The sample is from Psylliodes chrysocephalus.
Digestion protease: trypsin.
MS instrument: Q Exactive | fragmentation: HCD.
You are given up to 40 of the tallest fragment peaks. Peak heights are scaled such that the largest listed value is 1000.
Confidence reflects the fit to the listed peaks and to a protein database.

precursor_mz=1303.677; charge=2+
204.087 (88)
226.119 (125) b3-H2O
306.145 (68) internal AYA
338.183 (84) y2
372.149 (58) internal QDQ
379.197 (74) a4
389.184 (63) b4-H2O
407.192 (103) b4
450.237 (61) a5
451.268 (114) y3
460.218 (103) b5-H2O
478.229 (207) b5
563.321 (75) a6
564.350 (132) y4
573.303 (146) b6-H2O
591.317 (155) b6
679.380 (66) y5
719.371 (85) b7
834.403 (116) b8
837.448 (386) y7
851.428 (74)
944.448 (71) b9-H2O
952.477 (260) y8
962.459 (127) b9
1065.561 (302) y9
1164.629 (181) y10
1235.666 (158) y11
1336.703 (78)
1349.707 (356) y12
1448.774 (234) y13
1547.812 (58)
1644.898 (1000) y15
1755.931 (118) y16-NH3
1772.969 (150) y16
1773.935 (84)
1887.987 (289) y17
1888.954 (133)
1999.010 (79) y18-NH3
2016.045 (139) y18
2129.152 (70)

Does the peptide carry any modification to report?
Nope.

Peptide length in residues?
Its length is 24 residues.

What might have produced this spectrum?
ATAYALQDQPVVNAVIDGTDILYR
Match confidence: 99%

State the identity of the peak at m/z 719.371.
Assignment for m/z 719.371: b7, i.e. the first 7 residues (ATAYALQ), charge 1+.

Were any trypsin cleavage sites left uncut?
There are none.

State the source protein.
Dihydrolipoyllysine-residue succinyltransferase component of 2-oxoglutarate dehydrogenase complex, mitochondrial (PSYICH_LOCUS15619, A0A9P0DBL7), residues 315 to 338.

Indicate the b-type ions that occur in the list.
b4, b5, b6, b7, b8 and b9.